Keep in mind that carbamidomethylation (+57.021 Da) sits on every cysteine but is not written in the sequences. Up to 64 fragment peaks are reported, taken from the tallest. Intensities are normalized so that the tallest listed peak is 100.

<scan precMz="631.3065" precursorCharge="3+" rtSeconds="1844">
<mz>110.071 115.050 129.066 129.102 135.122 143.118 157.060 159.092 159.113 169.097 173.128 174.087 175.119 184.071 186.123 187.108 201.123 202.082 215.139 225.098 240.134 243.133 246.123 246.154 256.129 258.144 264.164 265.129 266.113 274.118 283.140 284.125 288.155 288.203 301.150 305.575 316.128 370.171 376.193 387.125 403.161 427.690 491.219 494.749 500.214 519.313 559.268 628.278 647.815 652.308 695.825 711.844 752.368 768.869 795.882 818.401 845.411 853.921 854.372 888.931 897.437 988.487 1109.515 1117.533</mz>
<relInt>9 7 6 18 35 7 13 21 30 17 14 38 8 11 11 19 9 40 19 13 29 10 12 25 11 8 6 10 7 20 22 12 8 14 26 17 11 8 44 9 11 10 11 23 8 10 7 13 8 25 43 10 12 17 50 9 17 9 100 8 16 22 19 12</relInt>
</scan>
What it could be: unidentified
Precursor neutral mass: 1890.898 Da

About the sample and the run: Material from Mus musculus was analysed. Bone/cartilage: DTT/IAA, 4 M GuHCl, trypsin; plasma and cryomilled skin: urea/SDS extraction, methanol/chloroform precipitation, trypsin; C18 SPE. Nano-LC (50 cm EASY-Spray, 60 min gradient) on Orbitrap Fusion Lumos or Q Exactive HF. Experimental condition: treatment: pulsed SILAC heavy lysine diet. For digestion, trypsin was used. Fragmentation was done with HCD.